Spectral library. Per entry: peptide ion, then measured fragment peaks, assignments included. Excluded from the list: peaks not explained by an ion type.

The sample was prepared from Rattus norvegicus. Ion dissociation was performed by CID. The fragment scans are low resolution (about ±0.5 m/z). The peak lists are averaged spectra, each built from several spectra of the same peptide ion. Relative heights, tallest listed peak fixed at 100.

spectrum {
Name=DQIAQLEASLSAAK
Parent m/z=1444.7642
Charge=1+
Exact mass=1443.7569
# Ion m/z,height,label
576.40,14,y6
647.40,24,y7
776.50,16,y8
798.40,11,b7
851.50,30,b8-H2O
852.40,18,b8-H2O iso1
869.40,21,b8
870.40,8,b8 iso1
889.40,12,y9
938.40,21,b9-H2O
939.40,14,b9-H2O iso1
956.40,18,b9
1051.50,32,b10-H2O
1069.40,17,b10
1070.40,8,b10 iso1
1138.40,18,b11-H2O
1156.50,14,b11
1201.60,9,y12
1280.50,21,b13-H2O
1298.50,23,b13
1311.80,12,y13-H2O
1312.70,26,y13-NH3
1329.60,85,y13
1330.70,44,y13 iso1
1426.60,100,prec-H2O
}
P(correct): 99%